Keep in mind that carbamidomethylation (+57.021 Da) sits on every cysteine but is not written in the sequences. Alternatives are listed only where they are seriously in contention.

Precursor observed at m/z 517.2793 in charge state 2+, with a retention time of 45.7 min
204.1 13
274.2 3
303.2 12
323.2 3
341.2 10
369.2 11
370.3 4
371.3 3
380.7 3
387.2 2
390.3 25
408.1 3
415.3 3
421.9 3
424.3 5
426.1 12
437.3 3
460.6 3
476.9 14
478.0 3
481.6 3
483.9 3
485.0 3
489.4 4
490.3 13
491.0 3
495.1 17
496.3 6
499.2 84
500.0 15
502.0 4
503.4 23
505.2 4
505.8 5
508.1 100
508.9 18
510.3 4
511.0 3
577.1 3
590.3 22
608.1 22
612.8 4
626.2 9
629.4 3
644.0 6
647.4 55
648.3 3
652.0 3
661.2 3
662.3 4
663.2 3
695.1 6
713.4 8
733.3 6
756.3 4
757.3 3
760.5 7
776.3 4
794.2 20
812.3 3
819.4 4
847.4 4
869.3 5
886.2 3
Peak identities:
m/z 204.1: y2 +GK
m/z 303.2: y3 +V
m/z 390.3: y4 +S
m/z 503.4: y5 +L
m/z 590.3: y6 +S
m/z 647.4: y7 +G
m/z 760.5: y8 +L
m/z 847.4: y9 +S
m/z 274.2: b3 +EGS
m/z 387.2: b4 +L
m/z 629.4: y7-H2O
m/z 369.2: b4-H2O
m/z 426.1: b5-H2O
m/z 713.4: b8-H2O
m/z 508.1: p-H2O²⁺
m/z 648.3: y7 M+1
Ranking:
* EGSLGSLSVGK, 99%
Modified residues: none; Theoretical neutral mass: 1032.5451 Da; Matched intensity: 46%; From protein: Coiled-coil domain containing 136 (Ccdc136, D4AAR7); Position in protein: 149-159; Species: Rattus norvegicus; Neutral mass: 1032.544 Da; Order not fixed by the main ion series: E1-G2, G10-K11

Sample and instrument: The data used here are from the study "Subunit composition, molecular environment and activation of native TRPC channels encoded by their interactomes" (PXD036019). The study's record names Mus musculus and Rattus norvegicus. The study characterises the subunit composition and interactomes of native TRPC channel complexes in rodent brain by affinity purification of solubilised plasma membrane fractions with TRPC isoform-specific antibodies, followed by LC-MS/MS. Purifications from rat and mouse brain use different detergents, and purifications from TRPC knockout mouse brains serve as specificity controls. Conditions of this sample: material: brain plasma membrane-enriched fraction; extract: solubilised in ComplexioLyte CL-91. The protein sample was treated with trypsin for digestion. Fragment m/z values are accurate only to about 0.5.